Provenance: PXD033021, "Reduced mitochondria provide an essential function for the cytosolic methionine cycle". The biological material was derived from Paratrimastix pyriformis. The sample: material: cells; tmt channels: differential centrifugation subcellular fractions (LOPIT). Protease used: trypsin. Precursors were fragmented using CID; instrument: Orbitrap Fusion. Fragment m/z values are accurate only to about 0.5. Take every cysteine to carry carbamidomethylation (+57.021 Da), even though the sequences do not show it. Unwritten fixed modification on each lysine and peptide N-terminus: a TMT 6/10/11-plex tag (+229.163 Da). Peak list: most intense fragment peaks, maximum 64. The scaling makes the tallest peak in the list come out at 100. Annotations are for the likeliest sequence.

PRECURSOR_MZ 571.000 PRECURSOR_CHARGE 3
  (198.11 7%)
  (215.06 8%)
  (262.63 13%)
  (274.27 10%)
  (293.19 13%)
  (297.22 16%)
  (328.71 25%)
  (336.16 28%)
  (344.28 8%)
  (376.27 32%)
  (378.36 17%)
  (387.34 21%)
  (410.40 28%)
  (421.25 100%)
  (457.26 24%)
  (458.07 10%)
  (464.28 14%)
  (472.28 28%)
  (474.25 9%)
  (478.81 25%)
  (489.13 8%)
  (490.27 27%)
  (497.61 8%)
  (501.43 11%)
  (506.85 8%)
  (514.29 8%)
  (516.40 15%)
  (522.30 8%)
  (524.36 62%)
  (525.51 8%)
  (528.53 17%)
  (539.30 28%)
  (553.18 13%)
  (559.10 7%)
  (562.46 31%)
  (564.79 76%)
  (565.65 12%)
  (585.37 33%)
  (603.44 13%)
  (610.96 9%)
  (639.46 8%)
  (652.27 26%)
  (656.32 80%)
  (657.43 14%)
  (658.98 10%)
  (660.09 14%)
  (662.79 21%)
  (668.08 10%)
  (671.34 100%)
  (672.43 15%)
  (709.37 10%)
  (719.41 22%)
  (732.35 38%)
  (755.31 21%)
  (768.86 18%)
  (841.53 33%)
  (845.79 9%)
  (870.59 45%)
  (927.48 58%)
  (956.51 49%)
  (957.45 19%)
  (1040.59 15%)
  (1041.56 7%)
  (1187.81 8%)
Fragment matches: y2 +VR = 274.27, y3 +L = 387.34, y4 +H = 524.36, y5 +F = 671.34, y5²⁺ = 336.16, y7 +GI = 841.53, y7²⁺ = 421.25, y8 +D = 956.51, y8²⁺ = 478.81, y9²⁺ +V = 528.53, y10³⁺ +A = 376.27, b1 +N = 344.28, b2 +I = 457.26, b3 +Q = 585.37, b4 +A = 656.32, b5 +V = 755.31, b6 +D = 870.59, b7 +G = 927.48, b7²⁺ = 464.28, b8 +I = 1040.59, b9 +F = 1187.81, b10²⁺ +H = 662.79, b11²⁺ +L = 719.41, b12²⁺ +V = 768.86, b4-NH3 = 639.46, y4²⁺ or y6³⁺ = 262.63, y4 13C = 525.51, b4 13C = 657.43, y5 13C = 672.43, y8 13C = 957.45, b8 13C = 1041.56
Call: NIQAVDGIFHLVR (confidence 99%)
PTMs: only the fixed ones; Chemical formula: C75[13C]4H128N21[15N]O20; Monoisotopic mass: 1709.9780 Da; Intensity explained: 62%; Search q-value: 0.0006; Source protein: Obg-like ATPase 1 (PAPYR_10130, A0ABQ8U9G6); Neutral mass: 1709.978 Da